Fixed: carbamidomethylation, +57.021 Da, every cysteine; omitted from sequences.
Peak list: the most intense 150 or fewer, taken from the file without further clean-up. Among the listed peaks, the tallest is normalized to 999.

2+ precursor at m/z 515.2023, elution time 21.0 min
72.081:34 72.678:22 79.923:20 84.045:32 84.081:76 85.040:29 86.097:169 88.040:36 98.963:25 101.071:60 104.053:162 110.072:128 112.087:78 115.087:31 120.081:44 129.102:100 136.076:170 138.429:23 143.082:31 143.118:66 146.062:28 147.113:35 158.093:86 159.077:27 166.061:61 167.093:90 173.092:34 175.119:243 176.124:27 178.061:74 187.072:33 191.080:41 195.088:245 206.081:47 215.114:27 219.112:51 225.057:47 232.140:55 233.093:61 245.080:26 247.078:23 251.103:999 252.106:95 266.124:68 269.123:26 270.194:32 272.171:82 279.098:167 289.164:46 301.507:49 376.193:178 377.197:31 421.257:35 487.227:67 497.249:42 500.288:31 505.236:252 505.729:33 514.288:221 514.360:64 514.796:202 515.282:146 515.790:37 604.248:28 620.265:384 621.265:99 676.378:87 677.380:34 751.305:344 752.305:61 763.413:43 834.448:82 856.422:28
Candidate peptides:
  DYMDESGGR (near certain, 99%)
Monoisotopic mass: 1028.3869 Da
Precursor mass error: +3.0 ppm
Intensity explained: 54%
Protein's organism: Streptomyces peucetius
Neutral mass: 1028.390 Da
Residues the ladder does not order: D1-Y2
Assigned peaks: imm(E-H2O) (84.045), a1 (88.040), imm(M) (104.053), imm(R-NH3) (112.087), imm(Y) (136.076), y1-NH3 (158.093), y1 (175.119), y1 isotope (176.124), y2-NH3 (215.114), y2 (232.140), a2 (251.103), a2 isotope (252.106), b2 (279.098), y3 (289.164), y4 (376.193), y4 isotope (377.197), y5-H2O (487.227), y5 (505.236), y6 (620.265), y6 isotope (621.265), y7 (751.305), y7 isotope (752.305)

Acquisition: Source species: Streptomyces peucetius subsp. caesius. The digestion used trypsin. Fragmentation: HCD; instrument: Q Exactive HF.